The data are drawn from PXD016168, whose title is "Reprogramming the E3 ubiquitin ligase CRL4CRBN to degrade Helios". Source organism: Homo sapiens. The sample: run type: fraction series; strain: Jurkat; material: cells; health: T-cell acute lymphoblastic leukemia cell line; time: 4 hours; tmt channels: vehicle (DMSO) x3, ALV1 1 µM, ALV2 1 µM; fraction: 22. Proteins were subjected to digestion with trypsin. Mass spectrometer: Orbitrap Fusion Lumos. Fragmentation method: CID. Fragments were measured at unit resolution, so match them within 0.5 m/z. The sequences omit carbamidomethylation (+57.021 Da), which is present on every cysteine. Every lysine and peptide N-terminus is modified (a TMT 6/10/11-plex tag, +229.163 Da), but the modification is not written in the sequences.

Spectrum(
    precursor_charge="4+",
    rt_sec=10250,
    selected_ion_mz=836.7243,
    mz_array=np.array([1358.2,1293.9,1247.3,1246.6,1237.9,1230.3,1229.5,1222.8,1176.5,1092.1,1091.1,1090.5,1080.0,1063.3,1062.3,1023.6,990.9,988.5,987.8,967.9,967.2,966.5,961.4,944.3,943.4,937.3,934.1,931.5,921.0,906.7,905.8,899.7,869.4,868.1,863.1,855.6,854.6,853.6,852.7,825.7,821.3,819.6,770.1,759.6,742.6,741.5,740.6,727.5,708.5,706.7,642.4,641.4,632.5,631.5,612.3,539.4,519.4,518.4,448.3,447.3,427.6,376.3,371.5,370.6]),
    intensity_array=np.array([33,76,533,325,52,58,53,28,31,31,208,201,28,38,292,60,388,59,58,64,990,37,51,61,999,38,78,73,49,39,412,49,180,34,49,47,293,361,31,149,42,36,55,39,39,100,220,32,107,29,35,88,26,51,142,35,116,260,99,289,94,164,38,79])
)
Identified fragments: 853.6: b7, 1246.6: y23++, 447.3: y2, 518.4: y3, 740.6: b6, 1090.5: y20++, 376.3: y1, 519.4: y3 isotope, 708.5: y19+++ or b14-H2O++, 448.3: y2 isotope, 427.6: b7++, 641.4: b5, 631.5: y4, 759.6: y5, 642.4: b5 isotope, 1222.8: b11, 632.5: y4 isotope
ID: ALAGVVLPSQGPGGASELSSAHQLQQIAAK
Confidence: 90%
Modified residues: only the fixed ones; Chemical formula: C141[13C]8H249N39[15N]2O45; Calculated monoisotopic mass: 3342.8665 Da; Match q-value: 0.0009; Species: Homo sapiens; Residues whose order the peaks leave open: A1-V5, P8-Q10, P12-Q25